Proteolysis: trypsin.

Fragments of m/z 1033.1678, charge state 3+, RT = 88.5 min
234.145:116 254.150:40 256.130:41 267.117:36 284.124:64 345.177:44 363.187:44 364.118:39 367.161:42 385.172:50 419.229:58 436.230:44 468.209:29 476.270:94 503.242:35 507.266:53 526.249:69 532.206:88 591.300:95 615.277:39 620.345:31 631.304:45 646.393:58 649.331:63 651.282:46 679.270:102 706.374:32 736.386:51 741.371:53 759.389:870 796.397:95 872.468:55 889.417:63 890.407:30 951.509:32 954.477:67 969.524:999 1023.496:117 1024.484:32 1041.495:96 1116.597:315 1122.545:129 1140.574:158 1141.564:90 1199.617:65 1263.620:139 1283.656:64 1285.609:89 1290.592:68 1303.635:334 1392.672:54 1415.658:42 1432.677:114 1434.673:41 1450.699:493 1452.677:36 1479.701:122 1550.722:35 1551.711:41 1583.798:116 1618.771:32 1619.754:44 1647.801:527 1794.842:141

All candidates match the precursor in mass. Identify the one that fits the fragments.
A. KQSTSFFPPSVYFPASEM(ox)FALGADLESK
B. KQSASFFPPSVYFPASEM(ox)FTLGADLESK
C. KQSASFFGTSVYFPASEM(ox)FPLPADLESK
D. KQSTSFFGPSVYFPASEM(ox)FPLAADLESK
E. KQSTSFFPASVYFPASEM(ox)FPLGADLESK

(C)

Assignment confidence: very high, 99%
Interpreted peaks:
- 234.145: y2
- 256.130: internal PAS
- 284.124: internal PAD
- 345.177: y3-H2O
- 363.187: y3
- 364.118: internal SEM(ox)
- 385.172: internal PASE
- 476.270: y4
- 526.249: internal PADLE
- 532.206: internal PASEM(ox)
- 591.300: y5
- 649.331: b6
- 679.270: internal PASEM(ox)F
- 741.371: y7-H2O
- 759.389: y7
- 796.397: b7
- 872.468: y8
- 889.417: y16-NH3^2
- 951.509: y9-H2O
- 954.477: b9
- 969.524: y9
- 1023.496: b10-H2O
- 1024.484: b10-NH3
- 1041.495: b10
- 1116.597: y10
- 1122.545: b11-H2O
- 1140.574: b11
- 1263.620: y11
- 1285.609: b12-H2O
- 1303.635: b12
- 1392.672: y12
- 1432.677: b26^2
- 1450.699: b13
- 1479.701: y13
- 1550.722: y14
- 1583.798: y15-CH4SO
- 1618.771: b15
- 1647.801: y15
- 1794.842: y16